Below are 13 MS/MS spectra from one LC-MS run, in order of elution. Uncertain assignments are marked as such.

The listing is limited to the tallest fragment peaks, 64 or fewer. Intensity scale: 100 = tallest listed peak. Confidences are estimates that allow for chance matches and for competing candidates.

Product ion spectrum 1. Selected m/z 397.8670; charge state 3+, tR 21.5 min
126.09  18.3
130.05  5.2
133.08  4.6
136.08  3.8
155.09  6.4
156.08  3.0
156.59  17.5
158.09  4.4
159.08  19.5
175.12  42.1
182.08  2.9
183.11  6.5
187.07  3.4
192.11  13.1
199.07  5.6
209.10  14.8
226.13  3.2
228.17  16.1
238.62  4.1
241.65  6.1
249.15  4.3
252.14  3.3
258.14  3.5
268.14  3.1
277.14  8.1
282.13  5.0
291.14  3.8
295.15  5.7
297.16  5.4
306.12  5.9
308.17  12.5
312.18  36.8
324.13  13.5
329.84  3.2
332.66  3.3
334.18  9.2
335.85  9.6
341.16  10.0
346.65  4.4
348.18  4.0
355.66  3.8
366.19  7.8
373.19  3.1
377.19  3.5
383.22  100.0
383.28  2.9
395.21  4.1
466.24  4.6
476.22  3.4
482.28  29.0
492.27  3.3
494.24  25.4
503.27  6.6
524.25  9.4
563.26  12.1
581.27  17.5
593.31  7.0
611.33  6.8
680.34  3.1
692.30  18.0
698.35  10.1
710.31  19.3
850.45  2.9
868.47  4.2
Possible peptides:
1) DAHK(ac)SEVAHR | 90%
Modifications: acetylation on K4; Source protein: Albumin (ALB, P02768); Measured neutral mass: 1190.579 Da; Stretches of unproven order: D1-A2
Fragment annotation:
126.09,immonium K(ac)-NH3
156.59,y2++
158.09,y1-NH3+
159.08,a2+
175.12,y1+
187.07,b2+
192.11,y3++
209.10,int(AH)
238.62,b4-H2O++
241.65,y4++
258.14,int(K(ac)S)
282.13,b5-H2O++
291.14,b5++
295.15,y2-NH3+
297.16,y5-H2O++
306.12,b3-H2O+
308.17,int(HK(ac))
312.18,y2+
324.13,b3+
335.85,y8+++
346.65,b6-H2O++
355.66,b6++
366.19,y3-NH3+
377.19,int(HK(ac)S-H2O)
383.22,y3+
395.21,int(HK(ac)S)
466.24,a4+
476.22,b4-H2O+
482.28,y4+
494.24,b4+
503.27,y8++
524.25,int(HK(ac)SE)
563.26,b5-H2O+
581.27,b5+
593.31,y5-H2O+
611.33,y5+
692.30,b6-H2O+
698.35,y6+
710.31,b6+
850.45,y7-H2O+
868.47,y7+

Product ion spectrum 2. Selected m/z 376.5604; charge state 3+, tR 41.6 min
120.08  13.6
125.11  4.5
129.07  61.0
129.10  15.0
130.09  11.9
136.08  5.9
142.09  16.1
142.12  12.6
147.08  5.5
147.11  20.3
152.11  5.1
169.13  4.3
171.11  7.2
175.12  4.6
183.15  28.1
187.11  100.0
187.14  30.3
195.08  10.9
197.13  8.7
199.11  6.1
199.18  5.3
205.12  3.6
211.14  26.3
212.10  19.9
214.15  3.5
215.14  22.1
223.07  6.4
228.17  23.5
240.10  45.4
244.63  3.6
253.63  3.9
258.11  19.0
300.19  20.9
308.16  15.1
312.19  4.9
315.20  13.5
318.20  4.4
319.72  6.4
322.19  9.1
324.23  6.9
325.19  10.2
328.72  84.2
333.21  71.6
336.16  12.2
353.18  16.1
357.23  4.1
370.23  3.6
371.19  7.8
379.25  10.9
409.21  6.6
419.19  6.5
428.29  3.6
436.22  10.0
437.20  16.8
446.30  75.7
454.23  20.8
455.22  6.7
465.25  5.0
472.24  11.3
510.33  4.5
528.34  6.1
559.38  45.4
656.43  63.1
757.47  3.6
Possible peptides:
1) EQLTPLIK(cm)K | 75%
Measured neutral mass: 1126.659 Da
Fragment annotation:
129.10,y1-H2O+
130.09,y1-NH3+
147.11,y1+
171.11,int(TP-CO)
183.15,int(PL-CO)
199.11,int(TP)
211.14,int(PL)
215.14,y3-NH3++
240.10,b2-H2O+
258.11,b2+
300.19,int(IK(cm))
312.19,int(LTP)
315.20,y2-H2O+
324.23,int(PLI)
328.72,y5++
333.21,y2+
353.18,b3-H2O+
370.23,y6-H2O++
371.19,b3+
379.25,y6++
428.29,y3-H2O+
446.30,y3+
454.23,b4-H2O+
472.24,b4+
510.33,int(PLIK(cm))
559.38,y4+
656.43,y5+
757.47,y6+

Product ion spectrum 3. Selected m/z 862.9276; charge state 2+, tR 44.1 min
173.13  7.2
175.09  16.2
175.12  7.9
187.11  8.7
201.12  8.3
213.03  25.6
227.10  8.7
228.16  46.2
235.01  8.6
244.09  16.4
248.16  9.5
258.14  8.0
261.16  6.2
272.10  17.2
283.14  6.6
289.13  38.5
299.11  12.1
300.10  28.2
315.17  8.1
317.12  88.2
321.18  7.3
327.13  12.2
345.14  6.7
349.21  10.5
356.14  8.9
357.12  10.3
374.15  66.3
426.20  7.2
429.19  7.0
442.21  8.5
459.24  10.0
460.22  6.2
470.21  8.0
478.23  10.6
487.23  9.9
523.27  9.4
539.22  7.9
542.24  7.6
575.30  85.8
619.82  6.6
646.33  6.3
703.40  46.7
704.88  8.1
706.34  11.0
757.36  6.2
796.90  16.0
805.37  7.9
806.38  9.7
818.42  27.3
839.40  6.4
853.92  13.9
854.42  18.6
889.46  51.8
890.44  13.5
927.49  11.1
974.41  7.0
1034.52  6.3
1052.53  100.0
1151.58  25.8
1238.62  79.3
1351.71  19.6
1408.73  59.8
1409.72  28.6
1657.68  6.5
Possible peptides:
1) NW(ox)GLSVYADKPETTK | 75%
Measured neutral mass: 1723.841 Da
Fragment annotation:
173.13,int(LS-CO)
187.11,int(SV)
201.12,int(LS)
248.16,y2+
258.14,int(GLS)
289.13,a2+
299.11,b2-H2O+
300.10,b2-NH3+
317.12,b2+
349.21,y3+
356.14,b3-H2O+
357.12,b3-NH3+
374.15,b3+
470.21,b4-NH3+
478.23,int(YADK)
487.23,b4+
575.30,y5+
619.82,y11++
703.40,y6+
704.88,y13++
796.90,y14-H2O++
818.42,y7+
853.92,prec-H2O++
854.42,prec-NH3++
889.46,y8+
1034.52,y9-H2O+
1052.53,y9+
1151.58,y10+
1238.62,y11+
1351.71,y12+
1408.73,y13+

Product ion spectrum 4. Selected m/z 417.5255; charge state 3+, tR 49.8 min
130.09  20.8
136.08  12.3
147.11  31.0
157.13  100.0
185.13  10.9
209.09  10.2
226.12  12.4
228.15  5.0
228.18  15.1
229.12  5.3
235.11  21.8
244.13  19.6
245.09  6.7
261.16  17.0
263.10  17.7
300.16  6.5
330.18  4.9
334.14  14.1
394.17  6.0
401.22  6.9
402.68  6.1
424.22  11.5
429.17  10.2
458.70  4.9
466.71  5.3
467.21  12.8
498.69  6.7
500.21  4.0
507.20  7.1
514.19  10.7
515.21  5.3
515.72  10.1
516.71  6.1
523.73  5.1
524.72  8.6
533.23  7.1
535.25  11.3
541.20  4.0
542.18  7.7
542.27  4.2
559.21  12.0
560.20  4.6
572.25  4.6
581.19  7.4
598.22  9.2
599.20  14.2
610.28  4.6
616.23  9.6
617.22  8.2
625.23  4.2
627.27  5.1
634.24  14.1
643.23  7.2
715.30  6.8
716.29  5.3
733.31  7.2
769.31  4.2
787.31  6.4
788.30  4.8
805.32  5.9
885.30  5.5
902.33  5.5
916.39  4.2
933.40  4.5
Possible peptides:
1) ALDFAVGEYNK, carrying an aluminium ion in place of three protons (+23.958 Da) at an undetermined site | 90%
Source protein: Cystatin-C (CST3, P01034); Measured neutral mass: 1249.555 Da
Fragment annotation:
130.09,y1-NH3+
136.08,immonium Y
147.11,y1+
157.13,a2+
185.13,b2+
229.12,int(LD)
235.11,int(DF-CO)
244.13,y2-NH3+
261.16,y2+
263.10,int(DF)
300.16,b3+
334.14,int(DFA)
394.17,y7-NH3++
402.68,y7++
467.21,y8-H2O++
524.72,y9-H2O++
559.21,y4-H2O+
616.23,y5-H2O+
634.24,y5+
715.30,y6-H2O+
716.29,y6-NH3+
733.31,y6+
933.40,y8-H2O+

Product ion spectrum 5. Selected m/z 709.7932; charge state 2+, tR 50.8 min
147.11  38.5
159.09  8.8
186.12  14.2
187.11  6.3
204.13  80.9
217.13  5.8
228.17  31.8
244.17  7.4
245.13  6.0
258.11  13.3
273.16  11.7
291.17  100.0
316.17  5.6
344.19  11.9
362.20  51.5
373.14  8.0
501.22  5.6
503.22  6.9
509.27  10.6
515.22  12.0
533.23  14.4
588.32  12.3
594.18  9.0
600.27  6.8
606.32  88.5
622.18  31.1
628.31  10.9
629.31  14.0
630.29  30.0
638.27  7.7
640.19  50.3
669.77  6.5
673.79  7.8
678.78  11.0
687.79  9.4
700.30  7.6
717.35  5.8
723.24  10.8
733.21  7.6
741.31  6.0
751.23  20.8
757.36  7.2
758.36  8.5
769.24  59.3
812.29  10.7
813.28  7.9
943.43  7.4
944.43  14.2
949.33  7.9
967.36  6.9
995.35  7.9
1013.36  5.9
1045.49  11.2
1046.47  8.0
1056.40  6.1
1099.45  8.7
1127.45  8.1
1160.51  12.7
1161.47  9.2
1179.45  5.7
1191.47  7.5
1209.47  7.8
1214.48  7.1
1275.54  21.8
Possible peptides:
1) AADDTWEPFASGK plus an aluminium ion in place of three protons (+23.958 Da), site not determined | 90%
Source protein: Transthyretin (TTR, P02766); Measured neutral mass: 1417.572 Da
Fragment annotation:
147.11,y1+
159.09,immonium W
186.12,y2-H2O+
187.11,y2-NH3+
204.13,y2+
217.13,int(PF-CO)
245.13,int(PF)
258.11,b3+
273.16,y3-H2O+
291.17,y3+
316.17,int(PFA)
344.19,y4-H2O+
362.20,y4+
373.14,b4+
509.27,y5+
588.32,y6-H2O+
606.32,y6+
741.31,y7-H2O+

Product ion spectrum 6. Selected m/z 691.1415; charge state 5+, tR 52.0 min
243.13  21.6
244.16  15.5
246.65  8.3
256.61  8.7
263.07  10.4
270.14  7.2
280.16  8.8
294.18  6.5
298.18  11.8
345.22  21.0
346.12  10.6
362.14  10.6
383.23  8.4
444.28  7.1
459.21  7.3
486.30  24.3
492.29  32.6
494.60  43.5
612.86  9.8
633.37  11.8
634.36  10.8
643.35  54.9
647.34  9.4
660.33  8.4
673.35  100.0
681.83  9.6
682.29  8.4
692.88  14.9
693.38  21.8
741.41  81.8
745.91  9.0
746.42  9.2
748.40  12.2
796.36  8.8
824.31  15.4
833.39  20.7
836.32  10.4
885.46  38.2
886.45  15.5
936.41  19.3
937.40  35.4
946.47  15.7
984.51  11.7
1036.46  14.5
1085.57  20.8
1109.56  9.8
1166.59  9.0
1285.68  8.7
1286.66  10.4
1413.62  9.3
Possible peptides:
1) LESEETM(ox)VLEAHDAQGDVPVTVTVHDFPGK(cam)K | 35%
Measured neutral mass: 3450.671 Da
Fragment annotation:
243.13,b2+
280.16,int(PVT-H2O)
298.18,int(PVT)
346.12,int(ESE)
459.21,b4+
486.30,y4+
494.60,y13+++
633.37,y5+
643.35,y11++
692.88,y12++
693.38,y12++ isotope
741.41,y13++
748.40,y6+
836.32,b7+
885.46,y7+
936.41,b17++
1085.57,y9+
1285.68,y11+

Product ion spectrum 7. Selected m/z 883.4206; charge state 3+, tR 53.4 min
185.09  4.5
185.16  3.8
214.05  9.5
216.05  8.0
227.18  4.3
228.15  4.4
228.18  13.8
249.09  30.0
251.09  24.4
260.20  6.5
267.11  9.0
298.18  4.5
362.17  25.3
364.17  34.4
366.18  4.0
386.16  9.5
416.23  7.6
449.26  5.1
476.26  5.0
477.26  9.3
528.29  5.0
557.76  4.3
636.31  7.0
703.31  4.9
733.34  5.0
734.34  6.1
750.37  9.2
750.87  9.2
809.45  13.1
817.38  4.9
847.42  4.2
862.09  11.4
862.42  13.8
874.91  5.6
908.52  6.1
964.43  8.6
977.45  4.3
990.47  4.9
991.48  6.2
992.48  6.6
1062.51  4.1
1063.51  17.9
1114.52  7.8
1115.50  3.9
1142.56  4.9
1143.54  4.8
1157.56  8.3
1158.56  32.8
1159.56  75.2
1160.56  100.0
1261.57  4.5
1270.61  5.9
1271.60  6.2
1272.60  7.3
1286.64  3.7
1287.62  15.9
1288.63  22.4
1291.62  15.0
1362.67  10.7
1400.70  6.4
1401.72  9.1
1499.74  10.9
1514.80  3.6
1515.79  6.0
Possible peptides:
1) LVRPEVDVM(ox)C(cam)TAFHDNEET(-h2o)FLK | 15%
2) LVRPEVDVM(ox)C(cam)TAFHDNE(-h2o)ETFLK | 10%
3) LVRPEVDVM(ox)C(cam)TAFHDNEE(-h2o)TFLK | 10%
Measured neutral mass: 2647.240 Da
Fragment annotation, assuming the first:
185.16,a2+
260.20,y2+
298.18,b5++
366.18,y6-NH3++
528.29,b9++
557.76,y9++
809.45,b7+
862.42,y7+
908.52,b8+
977.45,y8+
1114.52,y9+
1261.57,y10+

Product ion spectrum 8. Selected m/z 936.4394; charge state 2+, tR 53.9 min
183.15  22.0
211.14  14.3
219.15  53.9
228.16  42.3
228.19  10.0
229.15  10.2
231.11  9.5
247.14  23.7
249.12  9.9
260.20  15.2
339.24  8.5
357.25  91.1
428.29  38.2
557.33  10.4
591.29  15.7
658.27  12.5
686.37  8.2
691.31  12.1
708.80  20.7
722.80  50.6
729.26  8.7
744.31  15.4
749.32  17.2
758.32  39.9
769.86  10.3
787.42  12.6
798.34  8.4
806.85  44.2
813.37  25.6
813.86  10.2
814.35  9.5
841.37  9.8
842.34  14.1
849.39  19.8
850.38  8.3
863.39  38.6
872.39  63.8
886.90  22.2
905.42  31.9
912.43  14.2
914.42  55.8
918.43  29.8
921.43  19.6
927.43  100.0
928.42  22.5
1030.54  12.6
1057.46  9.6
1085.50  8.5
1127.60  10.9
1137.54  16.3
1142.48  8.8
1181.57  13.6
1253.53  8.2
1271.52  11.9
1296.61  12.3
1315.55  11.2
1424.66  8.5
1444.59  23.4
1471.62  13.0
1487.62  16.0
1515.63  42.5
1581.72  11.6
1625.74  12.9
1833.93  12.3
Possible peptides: unidentified
Measured neutral mass: 1870.864 Da

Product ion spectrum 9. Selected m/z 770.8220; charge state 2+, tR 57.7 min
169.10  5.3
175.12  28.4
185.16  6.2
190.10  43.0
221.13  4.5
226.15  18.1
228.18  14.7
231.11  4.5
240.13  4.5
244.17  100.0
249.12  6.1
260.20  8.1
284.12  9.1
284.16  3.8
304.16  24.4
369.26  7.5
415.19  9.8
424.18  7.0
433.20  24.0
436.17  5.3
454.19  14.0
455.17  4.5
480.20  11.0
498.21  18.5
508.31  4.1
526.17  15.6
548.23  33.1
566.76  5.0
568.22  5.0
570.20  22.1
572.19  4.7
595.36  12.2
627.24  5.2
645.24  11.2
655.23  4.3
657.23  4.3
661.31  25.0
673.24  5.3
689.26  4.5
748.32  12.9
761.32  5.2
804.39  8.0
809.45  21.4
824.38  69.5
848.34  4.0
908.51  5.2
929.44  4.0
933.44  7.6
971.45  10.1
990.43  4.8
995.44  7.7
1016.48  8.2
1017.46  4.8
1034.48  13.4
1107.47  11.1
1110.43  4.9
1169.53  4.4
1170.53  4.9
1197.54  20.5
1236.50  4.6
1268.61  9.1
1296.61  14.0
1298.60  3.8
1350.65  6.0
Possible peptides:
1) TSLEDFYLDEER + an aluminium ion in place of three protons (+23.958 Da) (site open) | 90%
Measured neutral mass: 1539.629 Da
Fragment annotation:
175.12,y1+
284.16,b3-H2O+
304.16,y2+
415.19,y3-H2O+
433.20,y3+
455.17,b4+
548.23,y4+
570.20,b5+
661.31,y5+
824.38,y6+
971.45,y7+

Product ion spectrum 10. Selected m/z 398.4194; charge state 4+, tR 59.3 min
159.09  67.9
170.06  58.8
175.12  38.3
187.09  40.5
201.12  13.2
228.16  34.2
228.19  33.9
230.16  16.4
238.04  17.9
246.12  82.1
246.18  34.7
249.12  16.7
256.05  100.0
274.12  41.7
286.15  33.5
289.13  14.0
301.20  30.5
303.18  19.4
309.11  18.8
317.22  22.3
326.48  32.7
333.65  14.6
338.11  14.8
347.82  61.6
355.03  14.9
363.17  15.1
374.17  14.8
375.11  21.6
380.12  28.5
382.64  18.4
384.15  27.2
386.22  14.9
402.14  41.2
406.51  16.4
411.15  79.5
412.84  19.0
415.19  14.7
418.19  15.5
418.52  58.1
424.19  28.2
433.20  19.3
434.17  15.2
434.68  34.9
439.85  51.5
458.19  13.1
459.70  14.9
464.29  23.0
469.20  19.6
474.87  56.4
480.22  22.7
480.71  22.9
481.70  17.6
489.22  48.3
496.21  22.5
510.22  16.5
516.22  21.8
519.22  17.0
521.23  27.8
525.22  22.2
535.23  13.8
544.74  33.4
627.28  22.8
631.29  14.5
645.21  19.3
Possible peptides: unassigned
Measured neutral mass: 1589.648 Da

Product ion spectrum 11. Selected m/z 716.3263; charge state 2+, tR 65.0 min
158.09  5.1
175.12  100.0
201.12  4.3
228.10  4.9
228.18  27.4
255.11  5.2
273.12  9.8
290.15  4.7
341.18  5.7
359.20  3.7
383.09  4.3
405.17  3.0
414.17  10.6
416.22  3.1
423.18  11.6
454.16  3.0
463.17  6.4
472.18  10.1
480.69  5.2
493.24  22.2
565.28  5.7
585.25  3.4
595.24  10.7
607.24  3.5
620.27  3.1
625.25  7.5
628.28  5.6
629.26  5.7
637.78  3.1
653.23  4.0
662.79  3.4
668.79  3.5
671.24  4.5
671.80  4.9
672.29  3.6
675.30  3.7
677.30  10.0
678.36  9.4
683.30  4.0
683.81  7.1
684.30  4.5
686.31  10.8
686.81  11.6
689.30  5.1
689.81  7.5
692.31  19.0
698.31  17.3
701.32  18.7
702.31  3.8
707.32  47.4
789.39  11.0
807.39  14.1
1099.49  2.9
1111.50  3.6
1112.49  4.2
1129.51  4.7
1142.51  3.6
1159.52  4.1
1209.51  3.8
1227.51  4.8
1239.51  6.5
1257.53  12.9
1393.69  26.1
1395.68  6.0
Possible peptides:
1) ASSIIDELFQDR with a calcium ion in place of two protons (+37.947 Da); the site is not settled | 90%
Source protein: Clusterin (CLU, P10909); Measured neutral mass: 1430.638 Da
Fragment annotation:
158.09,y1-NH3+
175.12,y1+
201.12,int(SI)
228.10,b3-H2O+
273.12,y2-NH3+
290.15,y2+
341.18,b4-H2O+
359.20,b4+
472.18,y7-NH3++
480.69,y7++
565.28,y4+
607.24,b6-H2O+
625.25,b6+
628.28,y10-H2O++
671.80,y11-H2O++
672.29,y11-NH3++
678.36,y5+
707.32,prec-H2O++
789.39,y6-H2O+
807.39,y6+
1142.51,b10+
1239.51,b11-H2O+
1257.53,b11+

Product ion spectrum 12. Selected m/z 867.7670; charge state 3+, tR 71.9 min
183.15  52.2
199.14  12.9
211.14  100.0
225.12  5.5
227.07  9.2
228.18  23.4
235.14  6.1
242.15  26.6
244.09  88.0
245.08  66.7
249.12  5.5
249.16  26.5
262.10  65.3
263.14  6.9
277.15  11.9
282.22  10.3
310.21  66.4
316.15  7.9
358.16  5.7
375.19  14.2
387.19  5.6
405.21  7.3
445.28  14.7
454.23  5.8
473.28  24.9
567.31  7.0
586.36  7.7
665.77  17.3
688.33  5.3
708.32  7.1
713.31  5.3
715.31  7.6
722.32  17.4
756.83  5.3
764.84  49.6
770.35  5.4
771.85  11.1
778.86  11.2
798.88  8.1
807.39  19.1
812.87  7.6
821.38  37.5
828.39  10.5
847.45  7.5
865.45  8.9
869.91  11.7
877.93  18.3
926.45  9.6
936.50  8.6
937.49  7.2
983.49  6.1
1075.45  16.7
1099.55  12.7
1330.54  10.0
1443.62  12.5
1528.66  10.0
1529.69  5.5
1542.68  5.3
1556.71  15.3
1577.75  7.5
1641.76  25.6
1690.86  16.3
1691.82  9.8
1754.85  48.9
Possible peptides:
1) VVSM(ox)DENFHPLNELIPLVYIQD | 85%
Modifications: oxidation on M4; Source protein: Alpha-2-macroglobulin (A2M, P01023); Measured neutral mass: 2600.279 Da; Stretches of unproven order: S3-H9, P10-E13, L17-Y19, Q21-D22
Fragment annotation:
183.15,int(PL-CO)
199.14,b2+
211.14,int(PL)
235.14,int(VY-CO)
242.15,int(IQ)
244.09,y2-H2O+
245.08,y2-NH3+
249.16,int(YI-CO)
262.10,y2+
263.14,int(VY)
277.15,int(YI)
310.21,int(PLV)
358.16,y3-NH3+
375.19,y3+
405.21,int(YIQ)
454.23,int(PLNE)
473.28,int(PLVY)
567.31,int(PLNEL)
586.36,int(PLVYI)
764.84,b13++
812.87,b14-NH3++
821.38,b14++
847.45,y7+
877.93,b15++
926.45,b16++
1075.45,b9+
1641.76,b14+
1754.85,b15+

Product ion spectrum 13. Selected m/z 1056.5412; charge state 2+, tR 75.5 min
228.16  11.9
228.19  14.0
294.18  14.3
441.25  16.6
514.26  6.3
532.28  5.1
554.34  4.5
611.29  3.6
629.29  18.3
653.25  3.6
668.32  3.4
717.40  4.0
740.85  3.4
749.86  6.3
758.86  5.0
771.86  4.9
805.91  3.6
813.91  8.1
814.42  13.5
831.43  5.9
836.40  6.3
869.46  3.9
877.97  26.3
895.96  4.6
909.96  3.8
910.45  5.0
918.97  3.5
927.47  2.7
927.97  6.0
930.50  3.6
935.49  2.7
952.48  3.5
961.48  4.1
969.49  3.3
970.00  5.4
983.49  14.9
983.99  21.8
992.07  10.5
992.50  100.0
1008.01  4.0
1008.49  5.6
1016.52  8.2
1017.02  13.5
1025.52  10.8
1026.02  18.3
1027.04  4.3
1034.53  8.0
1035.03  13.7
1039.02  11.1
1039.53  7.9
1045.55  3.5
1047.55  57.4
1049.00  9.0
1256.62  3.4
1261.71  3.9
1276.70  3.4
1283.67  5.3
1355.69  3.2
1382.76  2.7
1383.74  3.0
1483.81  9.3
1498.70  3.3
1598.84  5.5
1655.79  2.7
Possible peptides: no peptide assigned
Measured neutral mass: 2111.068 Da

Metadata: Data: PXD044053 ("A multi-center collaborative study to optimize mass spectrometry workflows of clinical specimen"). In terms of species, the sample is from Homo sapiens. Digestion was done with trypsin. Precursors were fragmented using HCD.